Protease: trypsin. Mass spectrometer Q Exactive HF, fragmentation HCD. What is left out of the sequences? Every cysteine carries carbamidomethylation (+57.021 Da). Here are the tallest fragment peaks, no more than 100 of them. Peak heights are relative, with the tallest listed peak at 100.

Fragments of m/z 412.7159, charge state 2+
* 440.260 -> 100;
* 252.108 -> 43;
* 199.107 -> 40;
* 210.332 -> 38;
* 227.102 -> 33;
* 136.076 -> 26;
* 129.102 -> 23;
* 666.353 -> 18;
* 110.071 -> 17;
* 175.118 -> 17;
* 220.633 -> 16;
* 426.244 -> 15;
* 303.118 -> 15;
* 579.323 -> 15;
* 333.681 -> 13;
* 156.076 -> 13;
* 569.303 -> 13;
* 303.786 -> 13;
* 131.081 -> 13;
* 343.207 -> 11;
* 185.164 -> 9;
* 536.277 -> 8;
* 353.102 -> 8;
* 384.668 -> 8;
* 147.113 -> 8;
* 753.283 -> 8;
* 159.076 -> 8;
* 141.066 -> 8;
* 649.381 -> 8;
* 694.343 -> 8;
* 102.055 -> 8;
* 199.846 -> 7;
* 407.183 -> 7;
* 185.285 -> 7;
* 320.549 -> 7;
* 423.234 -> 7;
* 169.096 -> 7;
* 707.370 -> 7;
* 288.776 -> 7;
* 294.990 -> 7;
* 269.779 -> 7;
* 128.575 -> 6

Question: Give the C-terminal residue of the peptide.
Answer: R (arginine).

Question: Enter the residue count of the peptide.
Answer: 8 residues.

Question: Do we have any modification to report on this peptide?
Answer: None.

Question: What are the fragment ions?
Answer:
- 175.12: y1
- 343.21: y3
- 440.26: y4
- 220.63: y4(2+)
- 569.30: y5
- 666.35: y6
- 333.68: y6(2+)
- 159.08: b2
- 423.23: y4-17
- 141.07: b2-18
- 131.08: a2
- 102.06: immonium E

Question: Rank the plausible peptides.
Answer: {"SAPEPPAR": "99%"}

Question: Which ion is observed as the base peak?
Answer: m/z 440.260 is assigned as y4, that is, the last 4 residues (PPAR), charge 1+.

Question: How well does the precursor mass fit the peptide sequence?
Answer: Compared with the calculated m/z (412.7167), the error amounts to -1.9 ppm.

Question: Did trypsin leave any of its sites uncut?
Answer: No missed sites.